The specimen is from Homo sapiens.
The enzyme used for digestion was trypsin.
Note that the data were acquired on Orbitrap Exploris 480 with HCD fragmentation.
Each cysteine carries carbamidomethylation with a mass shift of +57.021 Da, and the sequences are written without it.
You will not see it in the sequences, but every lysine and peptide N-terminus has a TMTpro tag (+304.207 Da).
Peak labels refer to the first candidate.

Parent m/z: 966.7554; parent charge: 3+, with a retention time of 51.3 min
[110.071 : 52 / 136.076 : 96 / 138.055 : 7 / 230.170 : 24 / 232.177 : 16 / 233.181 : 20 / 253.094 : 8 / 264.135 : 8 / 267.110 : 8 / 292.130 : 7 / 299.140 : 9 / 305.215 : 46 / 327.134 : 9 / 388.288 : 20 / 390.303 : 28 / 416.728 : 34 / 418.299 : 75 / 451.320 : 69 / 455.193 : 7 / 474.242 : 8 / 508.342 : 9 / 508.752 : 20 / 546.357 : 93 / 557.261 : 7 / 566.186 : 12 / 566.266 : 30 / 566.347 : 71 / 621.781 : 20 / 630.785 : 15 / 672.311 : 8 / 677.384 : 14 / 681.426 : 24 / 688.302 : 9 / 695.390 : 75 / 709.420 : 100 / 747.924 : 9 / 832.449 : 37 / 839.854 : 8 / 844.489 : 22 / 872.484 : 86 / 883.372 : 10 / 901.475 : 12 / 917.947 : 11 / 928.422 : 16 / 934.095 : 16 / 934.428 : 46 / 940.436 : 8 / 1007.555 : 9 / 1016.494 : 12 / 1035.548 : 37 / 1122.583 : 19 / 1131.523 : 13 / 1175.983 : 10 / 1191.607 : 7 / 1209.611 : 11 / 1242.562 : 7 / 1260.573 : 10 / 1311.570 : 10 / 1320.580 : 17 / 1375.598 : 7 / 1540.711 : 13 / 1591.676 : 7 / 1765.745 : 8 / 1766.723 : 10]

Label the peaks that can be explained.
y1 at 451.320, y2 at 566.347, y3 at 695.390, y4 at 832.449, y4++ at 416.728, y5++ at 474.242, b1 at 418.299, b2 at 546.357, b3 at 709.420, b4 at 872.484, b5 at 1035.548, b6 at 1122.583, b7 at 1209.611, b10 at 1540.711, y3-H2O at 677.384, y6-H3PO4 at 1016.494, y6-H3PO4++ at 508.752, y7-H3PO4 at 1131.523, y7-H3PO4++ at 566.266, y8-H3PO4 at 1260.573, y8-H3PO4++ at 630.785, y9-H3PO4 at 1375.598, y9-H3PO4++ at 688.302, y11-H3PO4 at 1591.676, y12-H3PO4++ at 839.854, y13-H3PO4 at 1765.745, y13-H3PO4++ at 883.372, b7-H2O at 1191.607, a1 at 390.303, a3 at 681.426, a4 at 844.489, a5 at 1007.555, p-H3PO4+++ at 934.095, int DH at 253.094, int QY-CO at 264.135, int HE at 267.110, int QY at 292.130, int YY-CO at 299.140, int YY at 327.134, int QYY at 455.193, imm H at 110.071, imm Y at 136.076, whole tag at 305.215, p-H3PO4+++ isotope at 934.428

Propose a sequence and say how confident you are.
1. LQYYYSSSEDEDS[Phospho]DHEDK [99%]

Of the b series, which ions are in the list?
b1, b2, b3, b4, b5, b6, b7 and b10.

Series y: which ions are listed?
y1, y2, y3, y4 and y5.

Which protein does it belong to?
Phosducin-like protein (PDCL, Q13371), residues 13 to 30.